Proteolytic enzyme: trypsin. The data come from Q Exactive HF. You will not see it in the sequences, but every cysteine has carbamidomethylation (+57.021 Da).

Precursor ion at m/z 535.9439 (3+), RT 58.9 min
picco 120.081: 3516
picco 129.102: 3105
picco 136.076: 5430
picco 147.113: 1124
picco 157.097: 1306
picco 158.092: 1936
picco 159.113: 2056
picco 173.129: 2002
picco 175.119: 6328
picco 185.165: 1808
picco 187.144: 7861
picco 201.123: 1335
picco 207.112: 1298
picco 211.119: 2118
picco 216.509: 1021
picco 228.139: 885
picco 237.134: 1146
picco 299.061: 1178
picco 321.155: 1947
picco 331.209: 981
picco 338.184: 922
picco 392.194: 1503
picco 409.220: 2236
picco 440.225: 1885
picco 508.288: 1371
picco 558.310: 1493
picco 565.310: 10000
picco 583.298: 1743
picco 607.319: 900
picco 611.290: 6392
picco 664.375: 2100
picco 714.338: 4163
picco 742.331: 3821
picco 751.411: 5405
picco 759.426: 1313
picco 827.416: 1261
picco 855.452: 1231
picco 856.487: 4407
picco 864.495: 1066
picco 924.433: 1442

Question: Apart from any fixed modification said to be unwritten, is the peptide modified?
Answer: Nope.

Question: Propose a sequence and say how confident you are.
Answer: ARPDNGMLSVGVAYR (high)

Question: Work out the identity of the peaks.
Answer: int VG-CO at 129.10, Imm-Y at 136.08, int VG at 157.10, y1-NH3 at 158.09, int LS-CO at 173.13, y1 at 175.12, int LS at 201.12, b2-NH3 at 211.12, y2-NH3 at 321.16, y2 at 338.18, y3-NH3 at 392.19, y3 at 409.22, b4 at 440.23, y4 at 508.29, y5 at 565.31, a6 at 583.30, b6 at 611.29, y6 at 664.38, a7 at 714.34, b7 at 742.33, y7 at 751.41, y8 at 864.50, b9-H2O at 924.43